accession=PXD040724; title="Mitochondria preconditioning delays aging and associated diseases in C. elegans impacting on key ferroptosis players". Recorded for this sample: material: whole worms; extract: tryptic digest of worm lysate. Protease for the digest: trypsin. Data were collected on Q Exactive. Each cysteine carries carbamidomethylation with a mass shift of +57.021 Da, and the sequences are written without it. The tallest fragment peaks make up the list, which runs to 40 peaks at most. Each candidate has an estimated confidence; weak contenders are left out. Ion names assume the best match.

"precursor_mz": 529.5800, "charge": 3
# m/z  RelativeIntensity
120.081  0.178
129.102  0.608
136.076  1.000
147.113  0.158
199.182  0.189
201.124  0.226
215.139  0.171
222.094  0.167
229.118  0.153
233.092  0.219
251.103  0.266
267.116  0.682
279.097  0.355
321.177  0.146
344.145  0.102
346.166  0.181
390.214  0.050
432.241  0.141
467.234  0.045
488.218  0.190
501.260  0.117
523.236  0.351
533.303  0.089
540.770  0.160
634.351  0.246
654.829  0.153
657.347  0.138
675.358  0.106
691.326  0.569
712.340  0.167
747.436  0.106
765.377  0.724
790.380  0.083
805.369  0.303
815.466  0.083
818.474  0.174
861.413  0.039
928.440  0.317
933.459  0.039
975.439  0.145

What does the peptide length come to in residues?
Number of residues: 14.

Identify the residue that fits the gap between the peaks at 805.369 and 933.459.
For a gap of 128.090, the match is lysine (K), with residue mass 128.095.

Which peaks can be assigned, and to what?
147.113 [y1 +K], 321.177 [y3 +SS], 523.236 [y5 +SD], 691.326 [y7 +PA], 346.166 [y7²⁺], 805.369 [y8 +N], 933.459 [y9 +K], 467.234 [y9²⁺], 540.770 [y10²⁺ +F], 654.829 [y12²⁺ +LD], 712.340 [y13²⁺ +D], 279.097 [b2 +YD], 129.102 [y1-H2O], 251.103 [a2], 201.124 [int. DL-CO], 229.118 [int. DL], 344.145 [int. DLD], 390.214 [int. FKN], 120.081 [Imm-F], 136.076 [Imm-Y]

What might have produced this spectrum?
YDLDFKNPASDSSK (99%)

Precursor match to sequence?
The computed m/z is 529.5826; the error is therefore -4.9 ppm.

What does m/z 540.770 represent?
Peak m/z 540.770 -> y10²⁺: the last 10 residues (FKNPASDSSK), charge 2+.